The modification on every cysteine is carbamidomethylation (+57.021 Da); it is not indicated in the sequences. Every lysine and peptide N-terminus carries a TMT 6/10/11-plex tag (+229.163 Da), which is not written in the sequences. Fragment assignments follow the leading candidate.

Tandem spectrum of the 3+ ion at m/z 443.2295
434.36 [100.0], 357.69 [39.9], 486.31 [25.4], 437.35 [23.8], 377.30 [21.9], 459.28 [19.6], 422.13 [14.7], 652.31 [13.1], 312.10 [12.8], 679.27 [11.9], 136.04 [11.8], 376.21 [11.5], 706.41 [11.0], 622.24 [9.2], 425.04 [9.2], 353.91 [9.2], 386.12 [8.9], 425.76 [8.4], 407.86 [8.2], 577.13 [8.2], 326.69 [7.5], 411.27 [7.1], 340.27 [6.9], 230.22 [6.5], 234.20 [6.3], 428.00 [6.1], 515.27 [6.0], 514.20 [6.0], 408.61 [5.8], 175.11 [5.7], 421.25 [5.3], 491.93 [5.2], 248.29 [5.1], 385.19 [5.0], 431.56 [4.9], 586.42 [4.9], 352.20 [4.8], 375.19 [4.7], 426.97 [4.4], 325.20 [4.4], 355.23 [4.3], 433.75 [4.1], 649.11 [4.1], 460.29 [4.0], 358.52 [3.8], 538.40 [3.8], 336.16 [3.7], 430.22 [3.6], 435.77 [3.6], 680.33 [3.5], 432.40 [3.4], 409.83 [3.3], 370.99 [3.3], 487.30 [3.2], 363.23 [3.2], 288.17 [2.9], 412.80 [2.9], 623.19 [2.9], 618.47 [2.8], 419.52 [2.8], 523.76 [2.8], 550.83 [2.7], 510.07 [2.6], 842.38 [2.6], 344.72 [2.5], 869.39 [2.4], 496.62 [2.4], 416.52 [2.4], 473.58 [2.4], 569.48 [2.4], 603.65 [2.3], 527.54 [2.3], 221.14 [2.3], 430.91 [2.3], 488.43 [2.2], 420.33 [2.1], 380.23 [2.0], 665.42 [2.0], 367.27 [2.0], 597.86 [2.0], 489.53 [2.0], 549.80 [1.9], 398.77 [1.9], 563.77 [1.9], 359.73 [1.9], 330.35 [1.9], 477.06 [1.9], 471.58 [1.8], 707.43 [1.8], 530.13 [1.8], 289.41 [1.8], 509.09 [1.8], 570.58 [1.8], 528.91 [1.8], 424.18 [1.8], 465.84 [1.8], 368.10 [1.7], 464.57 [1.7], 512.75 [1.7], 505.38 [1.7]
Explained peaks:
- 175.11: y1
- 459.28: y3
- 622.24: y4
- 679.27: y5
- 842.38: y6
- 422.13: y6 2+
- 514.20: y8 2+
- 486.31: b3
- 706.41: b5
- 353.91: b5 2+
- 869.39: b6
- 577.13: b8 2+
- 312.10: y2 or y4 2+
- 437.35: p-H2O 3+
- 136.04: imm. Y
- 460.29: y3 isotope
- 487.30: b3 isotope
- 623.19: y4 isotope
- 680.33: y5 isotope
- 707.43: b5 isotope
Top candidate: AGQYGYFHR
Confidence in the match: 0.99
Mods: only the fixed ones
Molecular formula: C59[13C]4H87N16[15N]O15
Calculated mass: 1326.6672 Da
Precursor mass error: -0.4 ppm
Share of listed intensity explained: 30%
Protein: 60S ribosomal protein L3 (PAPYR_9099, A0ABQ8UBZ4)
Residues: 262-270
Observed mass: 1326.667 Da
Stretches of unproven order: G2-Q3, F7-H8

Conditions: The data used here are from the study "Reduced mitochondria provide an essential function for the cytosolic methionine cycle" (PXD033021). The material is from Paratrimastix pyriformis. Experimental condition: material: cells; tmt channels: differential centrifugation subcellular fractions (LOPIT). Enzyme: trypsin. Fragmentation by CID; spectra measured on Orbitrap Fusion. Fragment tolerance: 0.5 m/z.